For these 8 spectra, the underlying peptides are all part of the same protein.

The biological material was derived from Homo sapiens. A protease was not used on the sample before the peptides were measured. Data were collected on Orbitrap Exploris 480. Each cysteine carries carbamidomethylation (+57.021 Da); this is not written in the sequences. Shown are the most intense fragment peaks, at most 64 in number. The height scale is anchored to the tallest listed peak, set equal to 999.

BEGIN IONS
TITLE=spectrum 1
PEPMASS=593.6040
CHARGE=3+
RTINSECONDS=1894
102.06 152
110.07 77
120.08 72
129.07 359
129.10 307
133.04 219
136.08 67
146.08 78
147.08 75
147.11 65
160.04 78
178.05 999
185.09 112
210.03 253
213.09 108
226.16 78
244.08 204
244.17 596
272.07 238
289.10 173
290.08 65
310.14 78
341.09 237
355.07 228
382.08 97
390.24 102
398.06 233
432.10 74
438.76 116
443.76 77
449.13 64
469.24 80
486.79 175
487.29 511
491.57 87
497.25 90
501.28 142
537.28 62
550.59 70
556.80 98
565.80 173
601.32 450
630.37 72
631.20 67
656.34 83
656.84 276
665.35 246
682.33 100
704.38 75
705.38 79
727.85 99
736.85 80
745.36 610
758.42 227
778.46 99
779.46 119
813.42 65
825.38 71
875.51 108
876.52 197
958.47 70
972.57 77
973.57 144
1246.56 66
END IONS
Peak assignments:
ion	m/z
y(13)++	745.36
y(2)+	244.17
y(11)++	601.32
y(1)-H2O+	129.10
y(12)-NH3++	656.84
y(12)++	665.35
b(2)-H2O+	272.07
y(7)+	758.42
imm(C(cam))	133.04
y(10)++	565.80
GAC internal	289.10
a(1)+	102.06
y(9)++	501.28
y(10)-H2O++	556.80
y(13)+++	497.25
y(12)-H2O++	656.34
y(13)-NH3++	736.85
y(2)-H2O+	226.16
y(8)++	443.76
b(3)-H2O+	432.10
y(5)+	630.37
y(14)++	825.38
y(14)+++	550.59
b(5)-H2O+	631.20
y(1)+	147.11
b(2)+	290.08
CCQ internal	449.13
Peptide candidates:
#1 ECCQAEDKGACLLPK	99%

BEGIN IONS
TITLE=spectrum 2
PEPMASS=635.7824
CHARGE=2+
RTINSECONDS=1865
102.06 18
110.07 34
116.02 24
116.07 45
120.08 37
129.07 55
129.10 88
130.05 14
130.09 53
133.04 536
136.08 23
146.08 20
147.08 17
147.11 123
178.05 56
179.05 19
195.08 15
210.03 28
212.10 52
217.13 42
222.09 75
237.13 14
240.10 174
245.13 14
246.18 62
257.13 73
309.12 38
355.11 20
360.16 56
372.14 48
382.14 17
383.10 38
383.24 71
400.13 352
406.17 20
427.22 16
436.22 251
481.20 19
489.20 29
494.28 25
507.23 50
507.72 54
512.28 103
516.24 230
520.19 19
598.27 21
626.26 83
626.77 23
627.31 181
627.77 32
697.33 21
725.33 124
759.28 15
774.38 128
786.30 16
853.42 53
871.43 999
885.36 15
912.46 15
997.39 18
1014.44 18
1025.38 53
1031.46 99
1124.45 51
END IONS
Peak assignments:
ion	m/z
y(7)+	871.43
imm(C(cam))	133.04
b(3)+	400.13
y(7)++	436.22
y(8)++	516.24
y(5)+	627.31
b(2)+	240.10
y(6)+	774.38
PFDEHV internal	725.33
y(1)+	147.11
y(4)+	512.28
y(8)+	1031.46
y(1)-H2O+	129.10
PFDEH internal	626.26
b(2)-H2O+	222.09
y(3)+	383.24
y(2)+	246.18
PFD internal	360.16
y(8)-NH3++	507.72
y(1)-NH3+	130.09
b(8)+	1025.38
y(7)-H2O+	853.42
a(2)+	212.10
b(9)+	1124.45
y(8)-H2O++	507.23
a(3)+	372.14
PF-CO internal	217.13
b(3)-NH3+	383.10
imm(F)	120.08
imm(H)	110.07
PFDE internal	489.20
y(4)-H2O+	494.28
parent-H2O++	626.77
DEHV internal	481.20
CPFD internal	520.19
a(8)+	997.39
imm(E)	102.06
y(8)-NH3+	1014.44
DEH internal	382.14
y(7)-H2O++	427.22
b(6)+	759.28
HV internal	237.13
PF internal	245.13
Peptide candidates:
#1 [Gln->pyro-Glu]-QQCPFDEHVK	99%

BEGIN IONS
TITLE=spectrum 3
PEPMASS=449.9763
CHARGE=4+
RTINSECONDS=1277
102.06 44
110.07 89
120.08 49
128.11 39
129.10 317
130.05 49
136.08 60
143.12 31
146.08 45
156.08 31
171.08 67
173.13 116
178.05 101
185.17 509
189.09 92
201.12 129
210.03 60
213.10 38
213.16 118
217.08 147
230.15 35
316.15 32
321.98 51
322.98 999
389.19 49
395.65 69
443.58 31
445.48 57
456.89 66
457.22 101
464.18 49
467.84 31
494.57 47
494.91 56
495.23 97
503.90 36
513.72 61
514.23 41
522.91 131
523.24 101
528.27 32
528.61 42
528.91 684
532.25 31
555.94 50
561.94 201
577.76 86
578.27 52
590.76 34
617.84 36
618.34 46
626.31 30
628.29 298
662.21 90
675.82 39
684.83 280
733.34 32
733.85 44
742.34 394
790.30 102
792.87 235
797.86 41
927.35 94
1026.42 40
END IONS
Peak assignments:
ion	m/z
y(13)+++	528.91
a(2)+	185.17
y(12)++	742.34
y(10)++	628.29
y(11)++	684.83
y(13)++	792.87
y(14)+++	561.94
TD internal	217.08
VT internal	201.12
b(2)+	213.16
VT-CO internal	173.13
y(6)+	790.30
y(12)+++	495.23
y(7)+	927.35
TD-CO internal	189.09
y(5)+	662.21
imm(H)	110.07
y(9)++	577.76
y(6)++	395.65
y(11)+++	456.89
y(8)++	513.72
parent-H2O++++	445.48
y(7)++	464.18
y(12)-H2O++ M+1	733.85
imm(E)	102.06
y(8)+	1026.42
y(11)-H2O++	675.82
y(2)+	213.10
TK internal	230.15
y(12)-H2O++	733.34
VTD internal	316.15
Peptide candidates:
#1 LVTDLTKVHKECCHG	99%

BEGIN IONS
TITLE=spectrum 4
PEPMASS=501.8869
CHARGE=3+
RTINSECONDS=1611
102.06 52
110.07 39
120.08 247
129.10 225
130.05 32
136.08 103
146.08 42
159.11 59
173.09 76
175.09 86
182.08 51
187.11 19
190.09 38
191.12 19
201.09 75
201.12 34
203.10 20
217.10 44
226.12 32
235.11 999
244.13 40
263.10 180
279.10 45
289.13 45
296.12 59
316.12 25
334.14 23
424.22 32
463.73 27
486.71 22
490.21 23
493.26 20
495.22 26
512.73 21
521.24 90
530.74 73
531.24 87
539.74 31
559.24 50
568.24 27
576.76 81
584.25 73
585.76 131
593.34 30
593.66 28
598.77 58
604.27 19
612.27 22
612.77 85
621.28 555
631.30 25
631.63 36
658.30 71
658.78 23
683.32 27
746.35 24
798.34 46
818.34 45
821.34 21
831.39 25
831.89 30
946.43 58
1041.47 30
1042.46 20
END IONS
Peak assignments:
ion	m/z
a(2)+	235.11
y(10)++	621.28
imm(F)	120.08
b(2)+	263.10
y(9)++	585.76
imm(Y)	136.08
y(8)++	521.24
y(10)-NH3++	612.77
y(9)-H2O++	576.76
AE-CO internal	173.09
AE internal	201.09
y(4)+	584.25
y(2)+	296.12
imm(E)	102.06
y(1)+	182.08
y(6)+	798.34
y(2)-NH3+	279.10
CK internal	289.13
DK internal	244.13
y(3)+	424.22
y(8)+	1041.47
y(5)+	683.32
y(7)++	463.73
AED internal	316.12
b(3)+	334.14
y(10)-H2O++	612.27
b(7)+	821.34
y(8)-NH3++	512.73
Peptide candidates:
#1 DFAEDKDVCKNY	99%

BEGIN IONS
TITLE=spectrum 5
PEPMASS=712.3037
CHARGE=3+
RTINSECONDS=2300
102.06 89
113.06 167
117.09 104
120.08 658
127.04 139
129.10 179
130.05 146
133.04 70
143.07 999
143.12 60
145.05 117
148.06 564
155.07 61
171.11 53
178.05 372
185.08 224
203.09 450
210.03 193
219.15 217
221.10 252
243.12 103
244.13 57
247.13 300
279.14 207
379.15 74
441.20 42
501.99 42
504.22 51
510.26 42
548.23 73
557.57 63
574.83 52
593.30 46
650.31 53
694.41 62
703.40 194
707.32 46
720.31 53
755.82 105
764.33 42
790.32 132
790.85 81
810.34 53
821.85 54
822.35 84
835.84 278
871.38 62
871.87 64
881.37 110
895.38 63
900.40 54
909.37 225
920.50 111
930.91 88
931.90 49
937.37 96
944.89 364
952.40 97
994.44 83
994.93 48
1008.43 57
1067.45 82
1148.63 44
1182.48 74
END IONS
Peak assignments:
ion	m/z
imm(F)	120.08
y(1)+	148.06
b(16)++	944.89
y(2)+	247.13
b(14)++	835.84
b(15)++	909.37
a(2)+	219.15
y(1)-H2O+	130.05
b(7)+	881.37
b(13)++	755.82
b(8)+	952.40
imm(E)	102.06
ACF internal	379.15
b(10)+	1182.48
imm(C(cam))	133.04
b(12)++	720.31
b(6)+	810.34
b(5)+	650.31
Peptide candidates:
#1 FVDKCCAADDKEACFAVE	99%

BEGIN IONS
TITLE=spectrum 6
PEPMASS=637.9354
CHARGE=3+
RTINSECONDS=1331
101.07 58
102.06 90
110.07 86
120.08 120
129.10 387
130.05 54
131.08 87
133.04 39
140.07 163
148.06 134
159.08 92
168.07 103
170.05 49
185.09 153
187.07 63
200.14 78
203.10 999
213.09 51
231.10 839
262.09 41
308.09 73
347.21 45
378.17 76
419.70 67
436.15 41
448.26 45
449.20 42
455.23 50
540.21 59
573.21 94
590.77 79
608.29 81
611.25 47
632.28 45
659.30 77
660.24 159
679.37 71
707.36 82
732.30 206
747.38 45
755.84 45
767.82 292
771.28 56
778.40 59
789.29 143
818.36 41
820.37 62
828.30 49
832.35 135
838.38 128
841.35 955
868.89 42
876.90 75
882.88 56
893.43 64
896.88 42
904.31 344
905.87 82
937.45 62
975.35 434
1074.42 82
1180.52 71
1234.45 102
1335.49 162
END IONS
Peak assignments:
ion	m/z
a(2)+	203.10
y(15)++	841.35
b(2)+	231.10
y(9)+	975.35
y(8)+	904.31
y(14)++	767.82
y(13)++	732.30
y(12)+	1335.49
y(6)+	660.24
y(7)+	789.29
y(15)-H2O++	832.35
y(1)+	148.06
b(7)+	838.38
imm(F)	120.08
y(11)+	1234.45
y(5)+	573.21
AD-CO internal	159.08
imm(E)	102.06
imm(H)	110.07
y(16)++	905.87
y(10)+	1074.42
AK internal	200.14
b(3)+	378.17
y(2)+	308.09
b(7)++	419.70
AD internal	187.07
b(8)+	937.45
b(7)-H2O+	820.37
y(7)-H2O+	771.28
b(16)++	882.88
y(1)-H2O+	130.05
b(2)-H2O+	213.09
FAKT internal	448.26
FAK internal	347.21
b(4)+	449.20
y(16)-H2O++	896.88
TC internal	262.09
y(4)+	436.15
imm(C(cam))	133.04
Peptide candidates:
#1 TEFAKTCVADESHAGCE	99%

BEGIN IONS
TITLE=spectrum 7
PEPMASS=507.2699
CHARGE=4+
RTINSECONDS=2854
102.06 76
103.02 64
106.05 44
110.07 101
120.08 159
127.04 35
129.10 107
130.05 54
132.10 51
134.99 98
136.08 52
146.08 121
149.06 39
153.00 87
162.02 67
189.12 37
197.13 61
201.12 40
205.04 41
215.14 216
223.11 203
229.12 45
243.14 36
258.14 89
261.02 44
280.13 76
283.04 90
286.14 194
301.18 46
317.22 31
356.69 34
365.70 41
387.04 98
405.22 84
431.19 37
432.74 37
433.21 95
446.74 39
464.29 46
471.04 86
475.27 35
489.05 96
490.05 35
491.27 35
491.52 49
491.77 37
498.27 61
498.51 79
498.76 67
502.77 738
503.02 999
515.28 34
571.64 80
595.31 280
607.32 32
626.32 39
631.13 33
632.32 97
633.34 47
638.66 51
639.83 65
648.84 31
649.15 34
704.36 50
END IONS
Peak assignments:
ion	m/z
parent-NH3++++	503.02
parent-H2O++++	502.77
y(15)+++	595.31
a(2)+	215.14
DLG internal	286.14
imm(F)	120.08
imm(H)	110.07
b(16)+++	632.32
y(14)+++	571.64
a(1)+	102.06
b(11)-H2O++	639.83
y(1)+	132.10
b(12)-H2O++	704.36
y(5)++	301.18
y(4)+	464.29
DL internal	229.12
y(6)++	365.70
y(5)+++	201.12
y(15)++++	446.74
b(7)-H2O++	432.74
y(2)+	189.12
b(2)+	243.14
y(6)-H2O++	356.69
y(9)++	515.28
y(3)+	317.22
b(11)++	648.84
Peptide candidates:
#1 EIAHRFKDLGEEHFKGL	99%

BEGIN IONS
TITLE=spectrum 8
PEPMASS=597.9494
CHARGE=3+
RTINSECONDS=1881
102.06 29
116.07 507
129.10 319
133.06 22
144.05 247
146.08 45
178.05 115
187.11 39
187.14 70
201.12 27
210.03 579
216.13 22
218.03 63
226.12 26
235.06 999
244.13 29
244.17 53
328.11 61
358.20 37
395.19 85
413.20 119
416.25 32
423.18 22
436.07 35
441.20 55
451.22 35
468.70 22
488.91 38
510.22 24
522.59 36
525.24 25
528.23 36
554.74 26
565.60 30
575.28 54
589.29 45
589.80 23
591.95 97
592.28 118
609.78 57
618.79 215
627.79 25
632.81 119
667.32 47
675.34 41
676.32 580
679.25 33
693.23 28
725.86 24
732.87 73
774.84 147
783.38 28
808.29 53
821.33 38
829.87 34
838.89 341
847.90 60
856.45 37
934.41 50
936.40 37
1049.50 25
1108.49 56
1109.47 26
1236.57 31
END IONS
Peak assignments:
ion	m/z
y(11)++	676.32
y(1)+	116.07
b(14)++	838.89
b(13)++	774.84
a(4)+	413.20
y(10)++	632.81
parent-NH3+++	592.28
parent-H2O+++	591.95
y(12)++	732.87
b(3)+	328.11
b(4)+	441.20
y(6)+	808.29
y(2)+	244.17
y(11)-H2O++	667.32
y(9)++	589.29
y(12)+++	488.91
y(7)+	936.40
b(8)+	856.45
y(13)+++	522.59
b(5)+	528.23
b(14)-H2O++	829.87
ISSK internal	416.25
DK internal	244.13
imm(E)	102.06
IS internal	201.12
y(8)++	525.24
b(5)-H2O+	510.22
y(7)++	468.70
SK internal	216.13
b(4)-H2O+	423.18
Peptide candidates:
#1 [Gln->pyro-Glu]-QDTISSKLKECCDKP	99%

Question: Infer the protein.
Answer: Albumin (ALB, P02769, Bos taurus).

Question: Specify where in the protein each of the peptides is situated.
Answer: EIAHRFKDLGEEHFKGL (30-46), QQCPFDEHVK (56-65), TEFAKTCVADESHAGCE (71-87), ECCQAEDKGACLLPK (190-204), LVTDLTKVHKECCHG (257-271), QDTISSKLKECCDKP (291-305), DFAEDKDVCKNY (331-342), FVDKCCAADDKEACFAVE (577-594).

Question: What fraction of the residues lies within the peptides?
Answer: Together they cover 119 out of 607 residues (20%).